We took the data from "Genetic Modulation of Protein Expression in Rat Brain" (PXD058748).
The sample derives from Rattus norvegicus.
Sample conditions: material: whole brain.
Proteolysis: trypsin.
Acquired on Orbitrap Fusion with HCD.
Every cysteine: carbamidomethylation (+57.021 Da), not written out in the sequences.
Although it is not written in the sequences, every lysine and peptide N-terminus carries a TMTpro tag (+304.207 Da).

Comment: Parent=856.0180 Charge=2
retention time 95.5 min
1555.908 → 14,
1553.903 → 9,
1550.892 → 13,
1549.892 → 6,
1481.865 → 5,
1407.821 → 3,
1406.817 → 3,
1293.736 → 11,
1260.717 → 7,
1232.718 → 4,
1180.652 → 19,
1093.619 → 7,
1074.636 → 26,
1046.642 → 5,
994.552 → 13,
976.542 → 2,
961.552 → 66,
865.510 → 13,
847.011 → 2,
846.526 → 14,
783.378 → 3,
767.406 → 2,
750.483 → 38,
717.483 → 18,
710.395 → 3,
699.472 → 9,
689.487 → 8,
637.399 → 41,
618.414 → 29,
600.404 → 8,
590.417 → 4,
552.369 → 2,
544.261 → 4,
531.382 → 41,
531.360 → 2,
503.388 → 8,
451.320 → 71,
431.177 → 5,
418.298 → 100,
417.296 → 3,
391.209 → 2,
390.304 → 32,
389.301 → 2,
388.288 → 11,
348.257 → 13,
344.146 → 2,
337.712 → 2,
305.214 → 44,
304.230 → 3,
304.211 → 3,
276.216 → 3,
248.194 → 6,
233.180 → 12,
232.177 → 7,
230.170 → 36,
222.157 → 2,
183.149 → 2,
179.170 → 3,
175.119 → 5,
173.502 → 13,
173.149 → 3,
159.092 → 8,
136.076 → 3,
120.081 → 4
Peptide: LISVEDLWK (99%)
Chemical formula: C68[13C]14H133N13[15N]4O21; Calculated monoisotopic mass: 1710.0213 Da; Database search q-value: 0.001; Stretches of unproven order: none
Fragment assignments:
451.320  y1+
637.399  y2+
750.483  y3+
865.510  y4+
994.552  y5+
1093.619  y6+
1180.652  y7+
1293.736  y8+
418.298  b1+
531.382  b2+
618.414  b3+
717.483  b4+
846.526  b5+
961.552  b6+
1074.636  b7+
1260.717  b8+
976.542  y5-H2O+
600.404  b3-H2O+
699.472  b4-H2O+
390.304  a1+
503.388  a2+
590.417  a3+
689.487  a4+
1046.642  a7+
1232.718  a8+
847.011  precursor-H2O++
344.146  int. VED
431.177  int. SVED
159.092  Imm-W
305.214  tag ion